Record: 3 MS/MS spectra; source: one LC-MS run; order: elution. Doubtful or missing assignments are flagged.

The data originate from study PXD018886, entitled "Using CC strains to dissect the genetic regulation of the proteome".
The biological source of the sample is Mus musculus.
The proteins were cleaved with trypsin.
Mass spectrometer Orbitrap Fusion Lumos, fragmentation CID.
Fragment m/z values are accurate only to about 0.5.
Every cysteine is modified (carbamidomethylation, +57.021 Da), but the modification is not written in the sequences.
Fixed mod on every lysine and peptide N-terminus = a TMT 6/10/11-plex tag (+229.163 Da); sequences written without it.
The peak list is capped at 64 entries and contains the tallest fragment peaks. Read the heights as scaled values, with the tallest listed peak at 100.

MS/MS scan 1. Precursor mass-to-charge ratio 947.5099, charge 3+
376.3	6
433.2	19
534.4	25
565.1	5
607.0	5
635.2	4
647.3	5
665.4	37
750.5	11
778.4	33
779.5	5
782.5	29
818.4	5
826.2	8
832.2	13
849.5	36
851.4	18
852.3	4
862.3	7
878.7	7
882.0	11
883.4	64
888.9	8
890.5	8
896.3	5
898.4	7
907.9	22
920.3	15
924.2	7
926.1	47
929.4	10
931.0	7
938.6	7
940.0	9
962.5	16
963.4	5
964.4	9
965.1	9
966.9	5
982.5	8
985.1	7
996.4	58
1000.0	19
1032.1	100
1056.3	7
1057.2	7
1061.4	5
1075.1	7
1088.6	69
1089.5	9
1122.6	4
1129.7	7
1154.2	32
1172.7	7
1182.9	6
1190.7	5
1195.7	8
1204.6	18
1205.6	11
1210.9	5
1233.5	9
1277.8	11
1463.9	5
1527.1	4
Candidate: KAD(-18.01)CTITM(+15.99)ADSDLLALMTGK [0.40] / KADCT(-18.01)ITM(+15.99)ADSDLLALMTGK [0.35] / KADCTIT(-18.01)M(+15.99)ADSDLLALMTGK [0.10] / something else [0.15]
These differ only in where the modification sits.
What each peak is (best match):
376.3	6	y(1)
433.2	19	y(2)
534.4	25	y(3)
565.1	5	?
607.0	5	?
635.2	4	?
647.3	5	y(4)-H2O
665.4	37	y(4)
750.5	11	?
778.4	33	y(5)
779.5	5	y(5) isotope
782.5	29	b(10)²⁺
818.4	5	?
826.2	8	b(11)²⁺
832.2	13	?
849.5	36	y(6)
851.4	18	?
852.3	4	?
862.3	7	?
878.7	7	?
882.0	11	?
883.4	64	b(12)²⁺
888.9	8	?
890.5	8	?
896.3	5	?
898.4	7	b(4)-NH3
907.9	22	?
920.3	15	?
924.2	7	?
926.1	47	?
929.4	10	?
931.0	7	b(13)-H2O²⁺
938.6	7	?
940.0	9	b(13)²⁺
962.5	16	y(7)
963.4	5	y(7) isotope
964.4	9	?
965.1	9	?
966.9	5	?
982.5	8	?
985.1	7	?
996.4	58	b(14)²⁺
1000.0	19	?
1032.1	100	b(15)²⁺
1056.3	7	?
1057.2	7	?
1061.4	5	?
1075.1	7	?
1088.6	69	b(16)²⁺
1089.5	9	?
1122.6	4	?
1129.7	7	b(6)
1154.2	32	b(17)²⁺
1172.7	7	y(9)-H2O
1182.9	6	?
1190.7	5	y(9)
1195.7	8	b(18)-H2O²⁺
1204.6	18	b(18)²⁺
1205.6	11	?
1210.9	5	?
1233.5	9	b(19)²⁺
1277.8	11	y(10)
1463.9	5	y(12)
1527.1	4	?

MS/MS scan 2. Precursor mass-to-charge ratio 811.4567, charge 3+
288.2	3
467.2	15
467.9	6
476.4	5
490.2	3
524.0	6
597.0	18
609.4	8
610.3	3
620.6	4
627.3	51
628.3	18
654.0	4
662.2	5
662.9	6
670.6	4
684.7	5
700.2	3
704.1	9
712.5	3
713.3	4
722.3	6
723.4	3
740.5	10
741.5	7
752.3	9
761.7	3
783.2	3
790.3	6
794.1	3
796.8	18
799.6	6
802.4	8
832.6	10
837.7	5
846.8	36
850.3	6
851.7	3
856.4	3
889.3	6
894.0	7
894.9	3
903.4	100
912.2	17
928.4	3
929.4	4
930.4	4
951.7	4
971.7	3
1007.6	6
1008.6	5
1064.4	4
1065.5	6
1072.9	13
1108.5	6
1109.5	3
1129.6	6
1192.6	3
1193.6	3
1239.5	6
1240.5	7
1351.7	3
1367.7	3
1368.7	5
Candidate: unknown

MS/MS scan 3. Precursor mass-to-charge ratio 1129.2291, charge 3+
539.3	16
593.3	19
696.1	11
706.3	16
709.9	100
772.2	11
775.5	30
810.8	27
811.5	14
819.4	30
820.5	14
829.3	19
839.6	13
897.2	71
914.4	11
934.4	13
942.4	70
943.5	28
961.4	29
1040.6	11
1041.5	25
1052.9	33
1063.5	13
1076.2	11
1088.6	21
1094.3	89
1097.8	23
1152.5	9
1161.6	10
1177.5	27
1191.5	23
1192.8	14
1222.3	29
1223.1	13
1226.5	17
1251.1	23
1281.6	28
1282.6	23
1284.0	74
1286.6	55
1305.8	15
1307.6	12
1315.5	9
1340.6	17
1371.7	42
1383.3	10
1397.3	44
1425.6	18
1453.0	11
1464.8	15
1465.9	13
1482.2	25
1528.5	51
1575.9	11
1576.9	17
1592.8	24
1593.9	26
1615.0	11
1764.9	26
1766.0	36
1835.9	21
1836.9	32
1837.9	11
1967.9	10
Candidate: TPSQEGLPLEHMAGDQ(+0.98)CIQEDLLGLTFR [0.75] / TPSQEGLPLEHMAGDQCIQ(+0.98)EDLLGLTFR [0.15]
These differ only in where the modification sits.
What each peak is (best match):
539.3	16	?
593.3	19	y(5)
696.1	11	?
706.3	16	y(6)
709.9	100	b(11)²⁺
772.2	11	b(5)
775.5	30	b(12)²⁺
810.8	27	b(13)²⁺
811.5	14	?
819.4	30	y(7)
820.5	14	y(7) isotope
829.3	19	b(6)
839.6	13	b(14)²⁺
897.2	71	b(15)²⁺
914.4	11	?
934.4	13	y(8)
942.4	70	b(7)
943.5	28	b(7) isotope
961.4	29	b(16)²⁺
1040.6	11	?
1041.5	25	b(17)²⁺
1052.9	33	y(18)²⁺
1063.5	13	y(9)
1076.2	11	?
1088.6	21	?
1094.3	89	?
1097.8	23	?
1152.5	9	b(9)
1161.6	10	?
1177.5	27	?
1191.5	23	y(10)
1192.8	14	?
1222.3	29	?
1223.1	13	?
1226.5	17	b(20)²⁺
1251.1	23	?
1281.6	28	b(10)
1282.6	23	b(10) isotope
1284.0	74	b(21)²⁺
1286.6	55	?
1305.8	15	?
1307.6	12	y(23)²⁺
1315.5	9	?
1340.6	17	b(22)²⁺
1371.7	42	?
1383.3	10	?
1397.3	44	b(23)²⁺
1425.6	18	b(24)²⁺
1453.0	11	?
1464.8	15	y(12)
1465.9	13	y(12) isotope
1482.2	25	b(25)²⁺
1528.5	51	y(27)²⁺
1575.9	11	?
1576.9	17	?
1592.8	24	a(13)
1593.9	26	y(13)
1615.0	11	?
1764.9	26	?
1766.0	36	y(15)
1835.9	21	?
1836.9	32	y(16)
1837.9	11	y(16) isotope
1967.9	10	y(17)